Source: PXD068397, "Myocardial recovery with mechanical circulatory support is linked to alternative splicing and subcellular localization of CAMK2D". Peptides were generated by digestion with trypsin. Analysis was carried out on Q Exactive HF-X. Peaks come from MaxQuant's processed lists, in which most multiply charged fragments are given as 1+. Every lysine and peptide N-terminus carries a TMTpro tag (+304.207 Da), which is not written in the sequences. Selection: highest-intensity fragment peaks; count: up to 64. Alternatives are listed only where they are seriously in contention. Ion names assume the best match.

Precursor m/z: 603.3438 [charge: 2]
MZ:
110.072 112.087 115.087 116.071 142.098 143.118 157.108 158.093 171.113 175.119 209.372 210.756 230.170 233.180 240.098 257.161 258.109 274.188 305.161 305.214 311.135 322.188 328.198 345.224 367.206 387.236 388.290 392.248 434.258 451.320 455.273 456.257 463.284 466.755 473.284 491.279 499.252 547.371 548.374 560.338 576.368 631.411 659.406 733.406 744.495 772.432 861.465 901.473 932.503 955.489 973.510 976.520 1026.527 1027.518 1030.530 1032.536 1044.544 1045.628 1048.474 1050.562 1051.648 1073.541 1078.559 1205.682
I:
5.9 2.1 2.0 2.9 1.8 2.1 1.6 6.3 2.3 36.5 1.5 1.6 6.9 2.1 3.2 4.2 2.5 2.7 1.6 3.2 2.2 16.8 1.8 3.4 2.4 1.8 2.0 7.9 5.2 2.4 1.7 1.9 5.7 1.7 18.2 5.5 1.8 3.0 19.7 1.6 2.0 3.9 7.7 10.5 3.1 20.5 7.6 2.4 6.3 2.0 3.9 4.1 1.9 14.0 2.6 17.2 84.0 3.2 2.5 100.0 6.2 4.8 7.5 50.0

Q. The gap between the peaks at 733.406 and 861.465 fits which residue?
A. The residue mass of glutamine (Q) is 128.059, which matches the gap of 128.059.

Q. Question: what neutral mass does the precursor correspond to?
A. With 1.00728 as the proton mass, (m/z − 1.00728) × 2 = 1204.673 Da.

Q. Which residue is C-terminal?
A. Arginine, i.e. R.

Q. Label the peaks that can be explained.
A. 1205.682 [precursor]; 175.119 [y1]; 772.432 [y7]; 473.284 [y4]; 733.406 [b4]; 861.465 [b5]; 158.093 [y1-NH3]; 932.503 [b6]; 463.284 [a2]; 491.279 [b2]; 434.258 [b1]; 257.161 [y2-NH3]; 345.224 [y3]; 305.214 [intact tag]; 274.188 [y2]; 112.087 [imm(R-NH3)]; 576.368 [a3]; 456.257 [y4-NH3]; 328.198 [y3-NH3]; 455.273 [y4-H2O]; 157.108 [y1-H2O]

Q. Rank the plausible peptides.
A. {"EGLEQAVR": "confident"}

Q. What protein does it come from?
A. Putative hydroxypyruvate isomerase (HYI, Q5T013), residues 88 to 95.

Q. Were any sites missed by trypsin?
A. Count: 0.